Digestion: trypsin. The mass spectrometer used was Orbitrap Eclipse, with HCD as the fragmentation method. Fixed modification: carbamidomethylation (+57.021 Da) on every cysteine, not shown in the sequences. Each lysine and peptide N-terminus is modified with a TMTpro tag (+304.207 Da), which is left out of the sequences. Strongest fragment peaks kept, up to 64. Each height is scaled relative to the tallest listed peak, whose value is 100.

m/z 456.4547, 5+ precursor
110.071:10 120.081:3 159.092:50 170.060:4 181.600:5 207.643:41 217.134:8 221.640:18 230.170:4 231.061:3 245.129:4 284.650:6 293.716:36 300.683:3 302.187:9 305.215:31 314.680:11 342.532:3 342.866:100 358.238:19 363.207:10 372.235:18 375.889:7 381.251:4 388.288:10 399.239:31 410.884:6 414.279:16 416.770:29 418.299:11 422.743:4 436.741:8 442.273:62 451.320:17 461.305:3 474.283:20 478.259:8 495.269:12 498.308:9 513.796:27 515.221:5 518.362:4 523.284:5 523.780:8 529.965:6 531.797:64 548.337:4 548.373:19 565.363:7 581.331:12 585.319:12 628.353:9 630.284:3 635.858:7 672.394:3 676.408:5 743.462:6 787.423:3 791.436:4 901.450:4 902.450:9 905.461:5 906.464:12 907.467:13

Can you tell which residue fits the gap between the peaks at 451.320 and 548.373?
Between the peaks lies a gap of 97.053, matching proline (P), for which the residue mass is 97.053.

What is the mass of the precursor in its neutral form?
2277.237 Da, obtained as 5 × (m/z − 1.00728).

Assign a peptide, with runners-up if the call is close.
HWPFM(+15.99)VVNDAGRPK, probability 0.99

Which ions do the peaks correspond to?
m/z 110.07: imm. H
m/z 120.08: imm. F
m/z 159.09: imm. W
m/z 221.64: b1 2+
m/z 305.22: cleaved tag
m/z 314.68: b2 2+
m/z 363.21: b3 2+
m/z 381.25: y4 2+
m/z 414.28: a1
m/z 416.77: y5 2+
m/z 436.74: b4 2+
m/z 442.27: b1
m/z 451.32: y1
m/z 474.28: y6 2+
m/z 548.37: y2
m/z 628.35: b2
m/z 905.46: b13-H2O 2+

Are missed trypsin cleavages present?
Count: 0.